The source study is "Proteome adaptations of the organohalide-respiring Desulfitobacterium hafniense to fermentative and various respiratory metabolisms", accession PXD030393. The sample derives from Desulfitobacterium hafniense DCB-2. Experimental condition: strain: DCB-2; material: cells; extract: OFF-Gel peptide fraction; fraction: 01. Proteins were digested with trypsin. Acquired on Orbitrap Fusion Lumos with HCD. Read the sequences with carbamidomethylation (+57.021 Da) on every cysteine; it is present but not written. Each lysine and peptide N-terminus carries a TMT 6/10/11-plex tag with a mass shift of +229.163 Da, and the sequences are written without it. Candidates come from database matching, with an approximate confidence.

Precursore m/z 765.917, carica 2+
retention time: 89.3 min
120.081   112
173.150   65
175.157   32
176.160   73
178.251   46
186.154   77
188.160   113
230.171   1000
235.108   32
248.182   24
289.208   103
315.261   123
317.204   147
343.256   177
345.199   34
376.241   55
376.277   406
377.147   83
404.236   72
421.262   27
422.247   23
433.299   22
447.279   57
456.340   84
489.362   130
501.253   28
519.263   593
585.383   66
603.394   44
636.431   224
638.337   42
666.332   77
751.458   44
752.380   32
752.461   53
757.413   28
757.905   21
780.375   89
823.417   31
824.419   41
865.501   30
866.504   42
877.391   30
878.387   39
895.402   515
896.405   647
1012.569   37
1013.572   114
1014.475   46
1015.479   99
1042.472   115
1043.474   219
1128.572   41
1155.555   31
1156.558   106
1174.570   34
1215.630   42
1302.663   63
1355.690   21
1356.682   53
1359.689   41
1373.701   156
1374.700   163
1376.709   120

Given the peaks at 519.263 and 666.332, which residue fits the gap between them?
The gap is 147.069, which matches phenylalanine (F), residue mass 147.068.

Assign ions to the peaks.
y1 +K at 376.277; y2 +I at 489.362; y3 +F at 636.431; y4 +D at 751.458; y5 +N at 865.501; y6 +F at 1012.569; b1 +S at 317.204; b2 +S at 404.236; b3 +D at 519.263; b4 +F at 666.332; b5 +N at 780.375; b6 +D at 895.402; b7 +F at 1042.472; b8 +I at 1155.555; b3-H2O at 501.253; b6-H2O at 877.391; a1 at 289.208; a2 at 376.241; a4 at 638.337; a5 at 752.380; a7 at 1014.475; int DFN at 377.147; imm(F) at 120.081; whole tag at 230.171

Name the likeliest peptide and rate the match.
#1 SSDFNDFIK: 0.99

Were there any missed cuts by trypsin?
It has none.